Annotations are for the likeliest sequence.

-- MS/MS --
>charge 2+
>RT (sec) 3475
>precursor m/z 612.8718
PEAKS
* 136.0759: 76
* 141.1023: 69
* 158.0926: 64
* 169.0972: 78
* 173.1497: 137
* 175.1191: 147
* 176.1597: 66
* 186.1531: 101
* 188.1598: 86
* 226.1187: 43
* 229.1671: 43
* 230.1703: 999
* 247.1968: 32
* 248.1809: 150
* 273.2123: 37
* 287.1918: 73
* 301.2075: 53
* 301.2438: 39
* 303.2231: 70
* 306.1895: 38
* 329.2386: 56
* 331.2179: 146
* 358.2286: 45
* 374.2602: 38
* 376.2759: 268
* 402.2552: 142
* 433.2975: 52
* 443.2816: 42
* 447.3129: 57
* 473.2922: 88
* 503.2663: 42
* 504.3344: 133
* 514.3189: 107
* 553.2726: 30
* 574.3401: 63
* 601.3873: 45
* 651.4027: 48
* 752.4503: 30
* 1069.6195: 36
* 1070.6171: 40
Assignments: 230.1703 (tag ion) | 303.2231 (a1) | 331.2179 (b1) | 374.2602 (a2) | 376.2759 (y1) | 402.2552 (b2) | 447.3129 (y2) | 473.2922 (b3) | 504.3344 (y3) | 574.3401 (b4) | 651.4027 (y4) | 752.4503 (y5)
Sequences that fit: {"[+229.1629]-TAATFGAK[+229.1629]": "99%"}
PTMs: a TMT 6/10/11-plex tag on the N-terminus and a TMT 6/10/11-plex tag on K8 | Elemental formula: C50[13C]8H95N11[15N]2O15 | Calculated monoisotopic mass: 1223.7280 Da | Share of listed intensity explained: 53% | Cleavages seen: 7 of 7 | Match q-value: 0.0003

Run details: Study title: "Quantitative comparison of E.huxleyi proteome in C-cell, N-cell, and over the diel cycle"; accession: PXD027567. Sampled organism(s): Emiliania huxleyi. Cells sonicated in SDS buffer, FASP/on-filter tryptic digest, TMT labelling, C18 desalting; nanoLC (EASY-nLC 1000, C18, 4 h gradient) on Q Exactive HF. Protein cleavage by trypsin. The instrument was Q Exactive HF, and the fragmentation method was HCD.